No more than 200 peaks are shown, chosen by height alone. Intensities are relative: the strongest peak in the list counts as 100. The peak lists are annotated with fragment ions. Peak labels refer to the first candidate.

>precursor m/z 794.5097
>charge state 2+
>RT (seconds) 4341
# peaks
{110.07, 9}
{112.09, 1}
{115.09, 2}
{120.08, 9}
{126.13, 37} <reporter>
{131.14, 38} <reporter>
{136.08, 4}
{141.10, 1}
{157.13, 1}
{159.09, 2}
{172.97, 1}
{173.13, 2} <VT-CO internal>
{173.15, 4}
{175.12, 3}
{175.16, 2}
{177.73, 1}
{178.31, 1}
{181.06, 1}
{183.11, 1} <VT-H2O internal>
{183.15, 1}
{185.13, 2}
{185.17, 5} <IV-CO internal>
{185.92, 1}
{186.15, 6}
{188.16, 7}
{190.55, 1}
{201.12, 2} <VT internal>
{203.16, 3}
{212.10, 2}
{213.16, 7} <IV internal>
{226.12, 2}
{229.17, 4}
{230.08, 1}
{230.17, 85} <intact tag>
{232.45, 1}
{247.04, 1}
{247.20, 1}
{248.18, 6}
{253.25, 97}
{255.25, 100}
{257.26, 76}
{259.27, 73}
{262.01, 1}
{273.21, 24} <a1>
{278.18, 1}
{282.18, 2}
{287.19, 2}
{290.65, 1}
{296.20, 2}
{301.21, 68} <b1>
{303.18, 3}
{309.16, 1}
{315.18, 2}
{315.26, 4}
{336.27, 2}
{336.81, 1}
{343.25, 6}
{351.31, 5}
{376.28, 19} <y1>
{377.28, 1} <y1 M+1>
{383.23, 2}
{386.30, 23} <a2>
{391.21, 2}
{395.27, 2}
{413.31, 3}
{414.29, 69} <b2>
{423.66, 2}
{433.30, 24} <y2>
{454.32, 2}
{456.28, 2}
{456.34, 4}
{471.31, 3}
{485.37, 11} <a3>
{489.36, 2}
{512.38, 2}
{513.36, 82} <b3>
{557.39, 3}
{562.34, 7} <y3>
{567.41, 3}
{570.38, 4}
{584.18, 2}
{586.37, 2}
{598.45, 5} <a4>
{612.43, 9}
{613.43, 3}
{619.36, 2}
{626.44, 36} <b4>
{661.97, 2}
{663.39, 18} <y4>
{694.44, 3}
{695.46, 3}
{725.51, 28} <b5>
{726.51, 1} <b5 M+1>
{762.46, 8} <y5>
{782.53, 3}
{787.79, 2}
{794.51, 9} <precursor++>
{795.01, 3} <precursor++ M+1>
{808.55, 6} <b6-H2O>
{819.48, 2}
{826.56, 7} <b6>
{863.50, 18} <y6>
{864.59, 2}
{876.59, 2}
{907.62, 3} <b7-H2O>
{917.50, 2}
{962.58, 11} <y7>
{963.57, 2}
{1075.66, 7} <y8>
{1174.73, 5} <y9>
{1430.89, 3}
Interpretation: [+229.1629]-AIVIVTVTEGK[+229.1629], firm
Modified residues: a TMT 6/10/11-plex tag on the N-terminus and a TMT 6/10/11-plex tag on K11
Formula: C67[13C]8H132N14[15N]2O20
Calculated monoisotopic mass: 1587.0013 Da
Precursor error: +2.2 ppm
Bond coverage: 10 of 10
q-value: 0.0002
Neutral mass: 1587.005 Da

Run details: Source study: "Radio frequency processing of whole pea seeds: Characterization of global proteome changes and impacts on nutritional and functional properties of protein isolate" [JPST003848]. Organism of origin: Lathyrus oleraceus subsp. oleraceus. Recorded for this sample: material: seed protein isolate. Cleaved with trypsin. Mass spectrometer used: Q Exactive.